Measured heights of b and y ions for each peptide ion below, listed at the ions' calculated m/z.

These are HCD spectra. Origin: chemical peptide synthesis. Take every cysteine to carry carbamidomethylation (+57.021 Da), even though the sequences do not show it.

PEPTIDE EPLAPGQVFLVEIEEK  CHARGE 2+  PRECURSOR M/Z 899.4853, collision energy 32
(147.113, 4) "y1"
(227.103, 7) "b2"
(276.155, 8) "y2"
(340.187, 10) "b3"
(405.198, 9) "y3"
(411.224, 20) "b4"
(518.282, 12) "y4"
(565.298, 1) "b6"
(647.325, 20) "y5"
(693.357, 1) "b7"
(694.377, 24) "y12^2+"
(729.896, 7) "y13^2+"
(746.393, 20) "y6"
(792.425, 2) "b8"
(834.964, 1) "y15^2+"
(859.477, 18) "y7"
(939.493, 1) "b9"
(1006.546, 39) "y8"
(1052.578, 2) "b10"
(1105.614, 20) "y9"
(1151.646, 1) "b11"
(1233.672, 5) "y10"
(1280.688, 1) "b12"
(1290.694, 14) "y11"
(1387.747, 100) "y12"
(1458.784, 9) "y13"
(1571.868, 3) "y14"

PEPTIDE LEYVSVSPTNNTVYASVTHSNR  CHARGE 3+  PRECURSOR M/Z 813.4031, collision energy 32
(175.119, 5) "y1"
(243.134, 100) "b2"
(257.130, 1) "y4^2+"
(289.162, 4) "y2"
(307.654, 1) "y5^2+"
(376.194, 15) "y3"
(400.704, 1) "y7^2+"
(406.197, 44) "b3"
(436.223, 2) "y8^2+"
(505.266, 4) "b4"
(513.253, 15) "y4"
(517.754, 3) "y9^2+"
(567.289, 1) "y10^2+"
(592.298, 4) "b5"
(614.300, 22) "y5"
(617.812, 1) "y11^2+"
(674.834, 1) "y12^2+"
(691.366, 1) "b6"
(713.369, 7) "y6"
(731.855, 4) "y13^2+"
(782.379, 4) "y14^2+"
(800.401, 21) "y7"
(830.906, 25) "y15^2+"
(871.438, 25) "y8"
(874.422, 21) "y16^2+"
(923.956, 2) "y17^2+"
(967.472, 6) "y18^2+"
(1017.006, 2) "y19^2+"
(1034.501, 45) "y9"
(1090.542, 1) "b10"
(1098.538, 1) "y20^2+"
(1133.570, 16) "y10"
(1234.617, 10) "y11"
(1348.660, 7) "y12"
(1462.703, 4) "y13"
(1563.751, 2) "y14"
(1660.804, 4) "y15"
(1747.836, 1) "y16"

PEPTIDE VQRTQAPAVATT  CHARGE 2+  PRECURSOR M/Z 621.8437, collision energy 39
(120.066, 44) "y1"
(221.113, 76) "y2"
(228.134, 16) "b2"
(292.150, 3) "y3"
(342.693, 35) "b6^2+"
(384.235, 18) "b3"
(391.219, 63) "y4"
(391.219, 63) "b7^2+"
(426.738, 52) "b8^2+"
(476.272, 10) "b9^2+"
(485.283, 8) "b4"
(511.791, 1) "b10^2+"
(559.309, 2) "y6"
(613.342, 22) "b5"
(684.379, 74) "b6"
(781.432, 4) "b7"
(852.469, 100) "b8"
(951.537, 33) "b9"
(1015.553, 2) "y10"
(1022.574, 21) "b10"
(1123.622, 1) "b11"

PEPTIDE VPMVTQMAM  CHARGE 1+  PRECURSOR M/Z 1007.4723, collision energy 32
(150.058, 4) "y1"
(197.128, 22) "b2"
(221.095, 6) "y2"
(328.169, 100) "b3"
(352.136, 7) "y3"
(427.237, 39) "b4"
(480.194, 4) "y4"
(528.285, 18) "b5"
(581.242, 5) "y5"
(656.344, 33) "b6"
(787.384, 17) "b7"
(858.421, 8) "b8"
(908.404, 4) "y8"

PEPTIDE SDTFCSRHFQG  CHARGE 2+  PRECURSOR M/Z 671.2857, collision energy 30
(203.066, 47) "b2"
(304.114, 36) "b3"
(496.206, 22) "b8^2+"
(519.732, 25) "y8^2+"
(569.740, 31) "b9^2+"
(570.256, 76) "y9^2+"
(633.770, 46) "b10^2+"
(731.358, 33) "y6"
(854.346, 41) "b7"
(891.389, 100) "y7"
(991.405, 56) "b8"
(1038.457, 28) "y8"
(1138.474, 44) "b9"

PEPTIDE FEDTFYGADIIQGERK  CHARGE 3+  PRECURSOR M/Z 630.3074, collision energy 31
(147.113, 8) "y1"
(277.118, 73) "b2"
(303.214, 14) "y2"
(365.714, 3) "y6^2+"
(392.145, 27) "b3"
(422.256, 6) "y7^2+"
(432.257, 3) "y3"
(479.769, 7) "y8^2+"
(489.278, 38) "y4"
(493.193, 10) "b4"
(515.288, 6) "y9^2+"
(543.799, 48) "y10^2+"
(617.337, 64) "y5"
(625.330, 90) "y11^2+"
(640.261, 6) "b5"
(698.865, 50) "y12^2+"
(730.421, 48) "y6"
(749.388, 36) "y13^2+"
(806.902, 100) "y14^2+"
(843.505, 31) "y7"
(871.423, 32) "y15^2+"
(871.905, 29) "b15^2+"
(958.532, 31) "y8"
(1029.569, 16) "y9"
(1046.410, 3) "b9"
(1086.590, 66) "y10"
(1249.654, 26) "y11"